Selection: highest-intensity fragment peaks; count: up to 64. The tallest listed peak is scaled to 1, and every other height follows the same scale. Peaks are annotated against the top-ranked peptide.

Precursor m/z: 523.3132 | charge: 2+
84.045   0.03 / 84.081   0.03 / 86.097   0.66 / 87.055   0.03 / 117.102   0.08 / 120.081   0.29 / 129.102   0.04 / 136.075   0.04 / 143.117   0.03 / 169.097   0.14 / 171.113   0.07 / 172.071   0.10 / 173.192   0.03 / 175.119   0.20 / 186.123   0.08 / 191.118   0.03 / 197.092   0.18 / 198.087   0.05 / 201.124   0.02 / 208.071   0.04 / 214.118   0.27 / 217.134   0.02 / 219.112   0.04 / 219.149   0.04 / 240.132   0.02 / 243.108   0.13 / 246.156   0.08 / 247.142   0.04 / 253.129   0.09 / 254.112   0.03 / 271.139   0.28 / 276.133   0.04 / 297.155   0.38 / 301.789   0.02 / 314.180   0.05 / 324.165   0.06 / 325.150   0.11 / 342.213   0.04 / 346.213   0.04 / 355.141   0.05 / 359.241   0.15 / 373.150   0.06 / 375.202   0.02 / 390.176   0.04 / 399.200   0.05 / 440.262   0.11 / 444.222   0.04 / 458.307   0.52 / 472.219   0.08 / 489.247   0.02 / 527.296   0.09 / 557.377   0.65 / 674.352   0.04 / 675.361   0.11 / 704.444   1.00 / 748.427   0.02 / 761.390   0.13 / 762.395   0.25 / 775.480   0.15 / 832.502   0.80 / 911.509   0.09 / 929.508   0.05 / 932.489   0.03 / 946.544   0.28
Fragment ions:
mz,ion
175.12,y1
246.16,y2
359.24,y3
458.31,y4
557.38,y5
704.44,y6
775.48,y7
832.50,y8
946.54,y9
214.12,b2
271.14,b3
489.25,b5
342.21,y3-NH3
197.09,b2-NH3
253.13,b3-H2O
254.11,b3-NH3
324.17,b4-H2O
325.15,b4-NH3
472.22,b5-NH3
186.12,a2
172.07,internal NG
191.12,internal AF-CO
219.11,internal AF
219.15,internal FV-CO
243.11,internal NGA
247.14,internal FV
276.13,internal GAF
346.21,internal FVV
375.20,internal GAFV
390.18,internal NGAF
86.10,imm L/I
87.06,imm N
120.08,imm F
Match: VNGAFVVLAR
Probability: 99%
Chemical formula: C48H80N14O12; Precursor mass error: +3.7 ppm; Explained intensity: 75%; Backbone bonds with an ion: 9 of 9; Source protein: Uncharacterized protein (SMACR_02037, A0A8S8ZXK6); Organism: Sordaria macrospora; Precursor neutral mass: 1044.612 Da; Order taken from the database: none

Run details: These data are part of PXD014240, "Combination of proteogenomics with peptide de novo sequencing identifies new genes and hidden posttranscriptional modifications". The sample originates from Sordaria macrospora. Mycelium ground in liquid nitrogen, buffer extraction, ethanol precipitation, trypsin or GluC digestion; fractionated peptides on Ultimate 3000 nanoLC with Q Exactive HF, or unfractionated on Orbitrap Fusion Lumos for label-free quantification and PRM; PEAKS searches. Sample details: strain: R19027 (wild type); genotype: wild type; genome: PRJNA391581; material: mycelium; time: 7 days; medium: BMM liquid medium; method: trypsin digestion, pH 8. Digestion: trypsin.